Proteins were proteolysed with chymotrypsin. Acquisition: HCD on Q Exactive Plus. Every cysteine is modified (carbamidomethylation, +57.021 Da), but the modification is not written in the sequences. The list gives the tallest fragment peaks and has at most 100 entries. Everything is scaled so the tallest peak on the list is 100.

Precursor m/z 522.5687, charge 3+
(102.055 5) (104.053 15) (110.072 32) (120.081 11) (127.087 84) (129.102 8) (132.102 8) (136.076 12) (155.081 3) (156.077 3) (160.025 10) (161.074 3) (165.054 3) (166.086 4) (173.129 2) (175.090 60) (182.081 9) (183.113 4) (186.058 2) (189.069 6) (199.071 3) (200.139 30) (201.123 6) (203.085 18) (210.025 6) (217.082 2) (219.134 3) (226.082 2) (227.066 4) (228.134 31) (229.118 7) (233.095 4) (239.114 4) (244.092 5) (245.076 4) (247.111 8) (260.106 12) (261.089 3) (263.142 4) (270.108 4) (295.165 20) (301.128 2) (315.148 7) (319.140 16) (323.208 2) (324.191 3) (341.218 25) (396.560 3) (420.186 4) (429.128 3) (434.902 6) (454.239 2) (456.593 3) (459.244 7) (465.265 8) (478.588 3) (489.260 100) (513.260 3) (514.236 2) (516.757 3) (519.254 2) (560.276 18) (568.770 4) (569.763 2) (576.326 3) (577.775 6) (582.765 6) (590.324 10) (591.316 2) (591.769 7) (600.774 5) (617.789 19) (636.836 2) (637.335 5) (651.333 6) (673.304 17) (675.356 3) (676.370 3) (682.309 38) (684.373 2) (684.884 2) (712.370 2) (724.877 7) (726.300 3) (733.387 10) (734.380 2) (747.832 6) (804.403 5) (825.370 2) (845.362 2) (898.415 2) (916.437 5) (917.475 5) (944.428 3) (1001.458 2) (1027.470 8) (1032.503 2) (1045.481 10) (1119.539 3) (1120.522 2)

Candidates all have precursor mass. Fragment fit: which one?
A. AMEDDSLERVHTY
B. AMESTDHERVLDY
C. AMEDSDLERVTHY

Best fit: C

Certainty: 99%
Peak labels:
- 182.08: y1 +Y
- 319.14: y2 +H
- 420.19: y3 +T
- 519.25: y4 +V
- 675.36: y5 +R
- 804.40: y6 +E
- 917.48: y7 +L
- 459.24: y7(2+)
- 1032.50: y8 +D
- 516.76: y8(2+)
- 1119.54: y9 +S
- 560.28: y9(2+)
- 617.79: y10(2+) +D
- 682.31: y11(2+) +E
- 747.83: y12(2+) +M
- 203.09: b2 +AM
- 301.13: y2-H2O
- 673.30: y11-H2O(2+)
- 175.09: a2
- 102.06: Imm-E
- 104.05: Imm-M
- 110.07: Imm-H
- 136.08: Imm-Y